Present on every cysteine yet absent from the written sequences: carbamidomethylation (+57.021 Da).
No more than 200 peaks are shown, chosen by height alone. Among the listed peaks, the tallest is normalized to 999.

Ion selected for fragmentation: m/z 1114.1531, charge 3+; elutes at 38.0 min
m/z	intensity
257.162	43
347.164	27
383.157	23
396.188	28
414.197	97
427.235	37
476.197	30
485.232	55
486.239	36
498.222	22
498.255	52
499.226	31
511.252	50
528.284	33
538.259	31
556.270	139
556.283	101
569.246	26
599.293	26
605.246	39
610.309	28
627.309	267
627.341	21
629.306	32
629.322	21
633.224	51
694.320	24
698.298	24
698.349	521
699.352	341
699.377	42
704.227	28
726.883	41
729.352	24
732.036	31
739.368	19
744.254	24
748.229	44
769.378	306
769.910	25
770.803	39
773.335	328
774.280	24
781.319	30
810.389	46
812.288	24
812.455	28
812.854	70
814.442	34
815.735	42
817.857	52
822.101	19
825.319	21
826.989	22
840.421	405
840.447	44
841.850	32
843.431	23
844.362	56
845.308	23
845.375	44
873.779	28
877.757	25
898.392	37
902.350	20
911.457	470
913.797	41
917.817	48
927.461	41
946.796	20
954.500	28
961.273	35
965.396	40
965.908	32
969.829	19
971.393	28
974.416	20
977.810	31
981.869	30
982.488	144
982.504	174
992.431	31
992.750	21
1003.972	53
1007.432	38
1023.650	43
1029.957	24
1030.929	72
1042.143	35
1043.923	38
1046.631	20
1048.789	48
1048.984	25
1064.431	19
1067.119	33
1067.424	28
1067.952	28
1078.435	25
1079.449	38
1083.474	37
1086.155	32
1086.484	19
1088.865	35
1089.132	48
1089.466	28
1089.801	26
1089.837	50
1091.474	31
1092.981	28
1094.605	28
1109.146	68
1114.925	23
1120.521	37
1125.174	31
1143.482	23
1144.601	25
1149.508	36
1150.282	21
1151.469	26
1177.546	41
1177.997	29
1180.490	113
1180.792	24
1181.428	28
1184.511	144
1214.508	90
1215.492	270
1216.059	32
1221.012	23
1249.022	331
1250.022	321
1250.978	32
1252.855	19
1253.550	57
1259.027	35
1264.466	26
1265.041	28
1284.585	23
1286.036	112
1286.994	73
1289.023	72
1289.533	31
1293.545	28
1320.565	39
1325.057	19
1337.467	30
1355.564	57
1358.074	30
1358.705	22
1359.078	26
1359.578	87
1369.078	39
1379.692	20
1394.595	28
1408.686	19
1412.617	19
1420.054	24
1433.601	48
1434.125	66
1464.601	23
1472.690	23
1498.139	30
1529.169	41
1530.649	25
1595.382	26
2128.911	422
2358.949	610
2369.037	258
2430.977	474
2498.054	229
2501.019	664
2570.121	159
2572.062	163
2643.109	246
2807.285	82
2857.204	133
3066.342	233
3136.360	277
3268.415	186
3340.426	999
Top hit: AAAAEAAAAAAAAPAVEEAPAEEAPAAEAPAEEAAEG with an iron(III) ion in place of three protons (+52.911 Da); the site is not settled 40%
Ions assigned: 476.20 -> y5, 605.25 -> y6 +E, 773.34 -> y8 +PA, 844.36 -> y9 +A, 1412.62 -> y15, 2358.95 -> y24, 2501.02 -> y26 +AA, 2572.06 -> y27 +A, 2643.11 -> y28 +A, 414.20 -> b5, 485.23 -> b6 +A, 556.27 -> b7 +A, 627.31 -> b8 +A, 698.35 -> b9 +A, 769.38 -> b10 +A, 840.42 -> b11 +A, 911.46 -> b12 +A, 982.49 -> b13 +A, 2128.91 -> b24, 3136.36 -> b35, 1394.60 -> y15-H2O, 396.19 -> b5-H2O, 538.26 -> b7-H2O, 954.50 -> a13, 3340.43 -> precursor, 498.22 -> int(PAEEA), 486.24 -> b6 isotope, 699.35 -> b9 isotope

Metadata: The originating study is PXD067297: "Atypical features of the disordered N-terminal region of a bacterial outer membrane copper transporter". Species: Caulobacter vibrioides NA1000. The peptides come from proteins digested with trypsin. Instrument: timsTOF Pro.